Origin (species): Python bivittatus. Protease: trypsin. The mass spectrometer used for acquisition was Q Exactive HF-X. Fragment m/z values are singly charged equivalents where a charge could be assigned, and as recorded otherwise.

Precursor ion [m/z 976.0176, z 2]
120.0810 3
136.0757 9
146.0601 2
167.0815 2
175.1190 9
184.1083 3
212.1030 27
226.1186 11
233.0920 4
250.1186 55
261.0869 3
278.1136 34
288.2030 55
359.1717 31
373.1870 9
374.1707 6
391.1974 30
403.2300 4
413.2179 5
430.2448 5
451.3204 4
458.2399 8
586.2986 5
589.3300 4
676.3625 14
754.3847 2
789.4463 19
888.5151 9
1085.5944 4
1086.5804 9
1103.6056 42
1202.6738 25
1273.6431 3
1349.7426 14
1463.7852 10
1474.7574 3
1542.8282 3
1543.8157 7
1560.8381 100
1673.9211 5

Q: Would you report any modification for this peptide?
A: None to report.

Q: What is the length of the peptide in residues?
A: Its length is 17 residues.

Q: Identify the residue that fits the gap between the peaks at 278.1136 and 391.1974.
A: For a gap of 113.0838, the match is leucine or isoleucine (L/I), with residue mass 113.0841.

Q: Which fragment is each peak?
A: 175.12: y1 +R, 288.20: y2 +L, 403.23: y3 +D, 589.33: y5 +SV, 676.36: y6 +S, 789.45: y7 +L, 888.52: y8 +V, 1103.61: y10 +QS, 1202.67: y11 +V, 1349.74: y12 +F, 1463.79: y13 +N, 1560.84: y14 +P, 1673.92: y15 +L, 278.11: b2 +NY, 391.20: b3 +L, 1085.59: y10-H2O, 1086.58: y10-NH3, 1542.83: y14-H2O, 1543.82: y14-NH3, 261.09: b2-NH3, 373.19: b3-H2O, 374.17: b3-NH3, 250.12: a2, 184.11: int(PN-CO), 212.10: int(PN), 359.17: int(PNF), 458.24: int(PNFV), 586.30: int(PNFVQ), 120.08: immonium F, 136.08: immonium Y

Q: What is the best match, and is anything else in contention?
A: NYLPNFVQSVLSSVDLR
ID confidence: very strong, 99%
Alternatives: none

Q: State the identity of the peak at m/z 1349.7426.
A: Peak at m/z 1349.7426, assigned y12: the last 12 residues (FVQSVLSSVDLR), charge 1+.

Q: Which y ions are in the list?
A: y1, y2, y3, y5, y6, y7, y8, y10, y11, y12, y13, y14 and y15.

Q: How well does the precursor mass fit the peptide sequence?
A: The calculated m/z equals 976.0178; accordingly, the error equals -0.2 ppm.

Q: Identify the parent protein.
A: Phosphoglucomutase-like protein 5 (PGM5, A0A9F2WHC1), residues 39 to 55.